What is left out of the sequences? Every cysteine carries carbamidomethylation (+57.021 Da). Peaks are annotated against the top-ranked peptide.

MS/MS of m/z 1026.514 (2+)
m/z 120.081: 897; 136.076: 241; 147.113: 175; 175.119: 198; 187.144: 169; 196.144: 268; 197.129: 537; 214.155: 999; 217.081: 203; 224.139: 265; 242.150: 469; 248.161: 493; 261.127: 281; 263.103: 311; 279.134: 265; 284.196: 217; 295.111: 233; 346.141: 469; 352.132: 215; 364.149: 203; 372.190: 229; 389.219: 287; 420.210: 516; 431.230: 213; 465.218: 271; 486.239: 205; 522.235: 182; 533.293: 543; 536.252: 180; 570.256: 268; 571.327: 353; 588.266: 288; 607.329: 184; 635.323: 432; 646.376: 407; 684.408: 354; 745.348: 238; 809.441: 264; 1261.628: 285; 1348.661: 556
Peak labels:
- a2, 214.155
- imm F, 120.081
- y12, 1348.661
- y5, 533.293
- y4, 420.210
- y2, 248.161
- internal FDT-H2O, 346.141
- b2, 242.150
- y6, 646.376
- internal FD, 263.103
- b5-NH3, 588.266
- b3, 389.219
- y11, 1261.628
- b2-H2O, 224.139
- y7, 809.441
- imm Y, 136.076
- b3-NH3, 372.190
- internal LLG, 284.196
- b4-H2O, 486.239
- internal FDT, 364.149
- internal DT, 217.081
- y1, 147.113
Top candidate: QLFDTVSSTYTYLLGDTK, high
Molecular formula: C93H142N20O32
Monoisotopic mass: 2051.0099 Da
Matched intensity: 64%
Backbone bonds with an ion: 10 of 17
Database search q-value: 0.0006
Protein match: Persulfide dioxygenase ETHE1, mitochondrial (LOC118267668, A0A9R0EJC5)
Residues: 43-60
Protein's organism: Spodoptera frugiperda
Order taken from the database: Q1-L2, D4-V6, S8-T11, G15-D16

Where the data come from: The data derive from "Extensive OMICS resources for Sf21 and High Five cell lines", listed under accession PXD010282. Species listed for the study: Spodoptera frugiperda and Trichoplusia ni. Conditions of this sample: strain: Sf21; material: cells; extract: tryptic peptides, high pH reversed-phase prefractionated; method: MaxQuant Andromeda peak list, HCD FTMS. The sample was digested using trypsin. Processing: isotope clusters collapsed and converted to charge 1; other peaks left as measured.